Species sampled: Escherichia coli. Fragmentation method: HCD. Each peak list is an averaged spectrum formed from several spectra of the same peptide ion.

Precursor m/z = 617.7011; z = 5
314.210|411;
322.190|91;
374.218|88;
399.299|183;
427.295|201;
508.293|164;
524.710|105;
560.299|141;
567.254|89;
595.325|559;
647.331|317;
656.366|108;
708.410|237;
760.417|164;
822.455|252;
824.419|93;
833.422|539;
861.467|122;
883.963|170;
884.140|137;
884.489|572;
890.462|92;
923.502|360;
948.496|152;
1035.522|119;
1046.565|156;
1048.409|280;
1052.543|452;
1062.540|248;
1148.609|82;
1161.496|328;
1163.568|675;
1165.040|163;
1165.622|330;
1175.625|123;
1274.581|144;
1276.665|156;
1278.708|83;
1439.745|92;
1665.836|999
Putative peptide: DNLLM(ox)RMKDEEWNDIIETNLSSVFR
How sure: 0.55
Next best: DNLLMRM(ox)KDEEWNDIIETNLSSVFR (prob. 0.30); DNLLMRMKDEEW(ox)NDIIETNLSSVFR (prob. 0.05)
These differ only in where the modification sits.
Protein: 3-oxoacyl-[acyl-carrier-protein] reductase FabG (fabG, P0AEK2); Residues: 92-116
Peak labels (best match):
ion	m/z
y2	322.190
y4	508.293
y5	595.325
y6	708.410
y7	822.455
y8	923.502
y9	1052.543
y10	1165.622
y11	1278.708
y19++	1163.568
y9-NH3	1035.522
y10-NH3	1148.609
internal-LLM(ox)	374.218